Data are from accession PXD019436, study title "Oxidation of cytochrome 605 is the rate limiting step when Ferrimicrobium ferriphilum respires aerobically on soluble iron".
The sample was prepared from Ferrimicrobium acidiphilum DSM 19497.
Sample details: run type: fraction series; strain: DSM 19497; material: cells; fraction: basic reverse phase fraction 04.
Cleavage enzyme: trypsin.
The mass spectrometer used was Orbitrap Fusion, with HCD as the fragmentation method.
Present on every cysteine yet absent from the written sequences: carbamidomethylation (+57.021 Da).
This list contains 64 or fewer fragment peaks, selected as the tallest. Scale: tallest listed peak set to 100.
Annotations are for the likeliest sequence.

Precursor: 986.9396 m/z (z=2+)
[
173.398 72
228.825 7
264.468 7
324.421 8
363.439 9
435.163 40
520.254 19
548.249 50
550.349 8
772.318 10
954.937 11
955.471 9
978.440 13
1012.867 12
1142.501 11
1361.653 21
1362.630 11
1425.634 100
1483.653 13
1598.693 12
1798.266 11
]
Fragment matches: y10 1142.501, y13 1425.634, b4 435.163, b5 548.249, a5 520.254, prec-CH4SO^2 954.937, prec-NH3^2 978.440
Possible peptides:
1. [Gln->pyro-Glu]-QHGEIPADGAEIAM[Oxidation]ESYR: uncertain
Neutral mass: 1971.865 Da